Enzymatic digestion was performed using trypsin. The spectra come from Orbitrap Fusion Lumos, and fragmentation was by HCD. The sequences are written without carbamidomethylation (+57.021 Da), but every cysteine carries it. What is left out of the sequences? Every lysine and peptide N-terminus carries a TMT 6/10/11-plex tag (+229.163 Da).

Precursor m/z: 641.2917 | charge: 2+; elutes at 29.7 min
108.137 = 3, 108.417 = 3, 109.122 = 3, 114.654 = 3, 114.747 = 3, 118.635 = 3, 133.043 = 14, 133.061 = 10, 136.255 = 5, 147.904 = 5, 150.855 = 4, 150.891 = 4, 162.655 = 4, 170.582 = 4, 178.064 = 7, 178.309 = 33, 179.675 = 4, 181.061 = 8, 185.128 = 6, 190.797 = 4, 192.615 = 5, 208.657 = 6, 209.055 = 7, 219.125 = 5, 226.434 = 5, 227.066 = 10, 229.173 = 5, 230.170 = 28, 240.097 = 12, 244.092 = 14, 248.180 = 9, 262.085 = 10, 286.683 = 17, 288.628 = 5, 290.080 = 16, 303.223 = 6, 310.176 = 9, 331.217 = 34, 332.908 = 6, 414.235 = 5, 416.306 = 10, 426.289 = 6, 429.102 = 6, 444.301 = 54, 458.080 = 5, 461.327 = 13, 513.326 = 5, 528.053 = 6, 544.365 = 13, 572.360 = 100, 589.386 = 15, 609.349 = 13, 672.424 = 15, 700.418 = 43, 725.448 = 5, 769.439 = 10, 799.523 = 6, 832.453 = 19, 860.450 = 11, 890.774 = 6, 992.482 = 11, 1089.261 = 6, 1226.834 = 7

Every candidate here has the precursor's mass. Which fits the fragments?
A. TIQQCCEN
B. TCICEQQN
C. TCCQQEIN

Choice A, TIQQCCEN.

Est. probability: 98%
Peak labels: b(3) 572.360; b(2) 444.301; b(4) 700.418; b(1) 331.217; intact tag 230.170; a(5) 832.453; CE internal 290.080; a(4) 672.424; y(2)-18 244.092; immonium C(cam) 133.043; a(3) 544.365; b(5) 860.450; CE-28 internal 262.085; a(2) 416.306; y(1) 133.061; a(1) 303.223; b(2)-18 426.289